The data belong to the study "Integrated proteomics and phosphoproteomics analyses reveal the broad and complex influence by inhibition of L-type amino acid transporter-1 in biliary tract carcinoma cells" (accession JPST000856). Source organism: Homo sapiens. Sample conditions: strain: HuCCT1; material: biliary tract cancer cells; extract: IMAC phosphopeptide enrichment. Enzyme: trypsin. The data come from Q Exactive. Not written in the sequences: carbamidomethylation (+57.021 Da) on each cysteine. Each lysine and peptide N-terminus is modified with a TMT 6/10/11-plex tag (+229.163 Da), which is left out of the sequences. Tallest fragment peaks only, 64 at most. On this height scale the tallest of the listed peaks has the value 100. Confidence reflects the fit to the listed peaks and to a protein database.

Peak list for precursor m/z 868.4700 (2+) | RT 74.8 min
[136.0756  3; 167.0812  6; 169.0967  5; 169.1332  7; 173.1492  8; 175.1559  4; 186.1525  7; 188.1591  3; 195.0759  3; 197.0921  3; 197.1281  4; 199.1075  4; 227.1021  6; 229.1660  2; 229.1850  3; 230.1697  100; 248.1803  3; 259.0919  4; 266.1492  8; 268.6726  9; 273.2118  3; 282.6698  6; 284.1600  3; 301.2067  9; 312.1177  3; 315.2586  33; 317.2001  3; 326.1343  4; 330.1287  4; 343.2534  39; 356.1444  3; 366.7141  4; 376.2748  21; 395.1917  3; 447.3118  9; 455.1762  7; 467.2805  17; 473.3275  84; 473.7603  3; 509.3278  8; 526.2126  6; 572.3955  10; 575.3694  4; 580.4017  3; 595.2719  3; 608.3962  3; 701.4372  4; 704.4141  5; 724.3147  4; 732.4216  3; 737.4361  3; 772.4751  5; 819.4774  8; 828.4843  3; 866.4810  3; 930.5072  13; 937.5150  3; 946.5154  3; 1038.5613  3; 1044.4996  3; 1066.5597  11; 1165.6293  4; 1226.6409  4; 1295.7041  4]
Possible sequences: {"LPS(+79.97)VEEAEVPK": "99%"}
PTMs: phosphorylation on S3; Chemical formula: C69[13C]8H129N14[15N]2O26P; Monoisotopic mass: 1734.9211 Da; Precursor mass error: +2.5 ppm; Matched intensity: 64%; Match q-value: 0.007; Precursor neutral mass: 1734.925 Da; Order not shown by the fragments: P2-E6
Peak annotations: {"376.27": "y1 +K", "473.33": "y2 +P", "572.40": "y3 +V", "701.44": "y4 +E", "772.48": "y5 +A", "343.25": "b1 +L", "1295.70": "y10-H3PO4", "509.33": "b3-H3PO4", "608.40": "b4-H3PO4", "737.44": "b5-H3PO4", "866.48": "b6-H3PO4", "937.52": "b7-H3PO4", "1066.56": "b8-H3PO4", "1165.63": "b9-H3PO4", "315.26": "a1", "819.48": "p-H3PO4²⁺", "169.13": "int(VP-CO)", "197.13": "int(VP)", "259.09": "int(EE)", "312.12": "int(EEA-H2O)", "330.13": "int(EEA)", "230.17": "intact tag"}